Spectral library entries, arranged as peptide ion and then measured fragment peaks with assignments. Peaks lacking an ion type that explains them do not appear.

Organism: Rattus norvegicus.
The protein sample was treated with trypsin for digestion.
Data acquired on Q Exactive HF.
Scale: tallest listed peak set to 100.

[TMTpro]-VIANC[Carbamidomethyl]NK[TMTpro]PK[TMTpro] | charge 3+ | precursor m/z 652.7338
305.214 23 cleaved tag
376.288 12 a(1)
404.283 37 b(1)
451.320 10 y(1)
517.367 20 b(2)
548.372 72 y(2)
588.404 12 b(3)
702.447 10 b(4)
821.425 3 int. NC[Carbamidomethyl]NK[TMTpro]
834.481 3 a(5)
862.474 4 b(5)
976.521 10 b(6)
980.674 6 y(3)
1254.751 3 y(5)
1368.791 11 y(6)
1380.827 12 a(7)
1408.823 28 b(7)
1439.829 17 y(7)
1552.911 19 y(8)
1956.188 100 prec
P(correct): 99%